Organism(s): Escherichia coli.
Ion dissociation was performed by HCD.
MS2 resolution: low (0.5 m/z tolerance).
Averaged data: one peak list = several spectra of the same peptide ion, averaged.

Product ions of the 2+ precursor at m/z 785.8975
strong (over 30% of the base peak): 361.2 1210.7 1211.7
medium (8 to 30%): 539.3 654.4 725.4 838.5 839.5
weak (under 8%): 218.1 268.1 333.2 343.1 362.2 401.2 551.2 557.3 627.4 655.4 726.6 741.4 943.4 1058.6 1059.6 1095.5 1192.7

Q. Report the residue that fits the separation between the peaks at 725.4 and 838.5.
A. Subtraction gives 113.1, which matches the residue mass of leucine or isoleucine (L/I) (113.1).

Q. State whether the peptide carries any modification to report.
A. Yes (oxidation on M1 and a heavy SILAC label on L12).

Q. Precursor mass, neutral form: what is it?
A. M = (m/z − 1.00728) × 2 = 1569.780 Da.

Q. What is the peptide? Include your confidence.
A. M(+15.99)NVPFQLADSAL(+6.02)DK (99%)

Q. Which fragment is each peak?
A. 1210.7 [y11], 361.2 [b3], 1211.7 [y11 iso1], 838.5 [y8], 539.3 [y5], 725.4 [y7], 654.4 [y6], 333.2 [a3], 362.2 [b3 iso1], 343.1 [b3-H2O], 557.3 [y10^2+], 1192.7 [y11-H2O], 1095.5 [y10-H2O]

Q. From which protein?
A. Phosphoserine aminotransferase (serC, P23721), residues 298 to 311.

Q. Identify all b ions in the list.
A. b3.